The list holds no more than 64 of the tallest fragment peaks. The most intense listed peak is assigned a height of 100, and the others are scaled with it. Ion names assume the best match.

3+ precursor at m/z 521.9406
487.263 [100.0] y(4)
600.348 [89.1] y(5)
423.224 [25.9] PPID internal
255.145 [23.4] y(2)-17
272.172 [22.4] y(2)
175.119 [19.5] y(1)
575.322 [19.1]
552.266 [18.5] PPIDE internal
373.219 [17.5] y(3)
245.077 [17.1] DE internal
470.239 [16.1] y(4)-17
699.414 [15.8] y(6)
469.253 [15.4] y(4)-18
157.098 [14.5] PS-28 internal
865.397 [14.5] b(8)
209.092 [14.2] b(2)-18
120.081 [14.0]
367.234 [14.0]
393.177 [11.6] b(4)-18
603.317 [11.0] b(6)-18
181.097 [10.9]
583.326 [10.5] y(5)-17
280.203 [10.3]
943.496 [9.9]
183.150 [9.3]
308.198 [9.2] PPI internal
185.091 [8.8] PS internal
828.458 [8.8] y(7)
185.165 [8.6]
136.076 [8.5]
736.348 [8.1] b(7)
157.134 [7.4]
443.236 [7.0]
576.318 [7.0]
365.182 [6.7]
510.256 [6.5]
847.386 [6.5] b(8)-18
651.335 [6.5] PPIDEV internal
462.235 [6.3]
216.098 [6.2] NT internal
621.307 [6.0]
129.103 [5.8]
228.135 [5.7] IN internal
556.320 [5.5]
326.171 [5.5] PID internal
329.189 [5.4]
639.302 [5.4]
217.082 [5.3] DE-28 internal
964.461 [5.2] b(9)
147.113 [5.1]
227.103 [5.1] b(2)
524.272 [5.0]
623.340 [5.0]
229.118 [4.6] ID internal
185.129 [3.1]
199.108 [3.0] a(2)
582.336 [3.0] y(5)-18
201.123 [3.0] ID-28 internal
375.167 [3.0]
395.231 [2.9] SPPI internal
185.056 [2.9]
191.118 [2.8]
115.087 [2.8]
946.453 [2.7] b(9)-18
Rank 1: EPSPPIDEVINTPR (firm)
Modified residues: none | Error: +3.8 ppm | Cleavages seen: 8 of 13 | Observed mass: 1562.800 Da

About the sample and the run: Material from Homo sapiens was analysed. The sample: material: cell line; strain: CAOV3. Digested with trypsin. How were the ions fragmented? By HCD.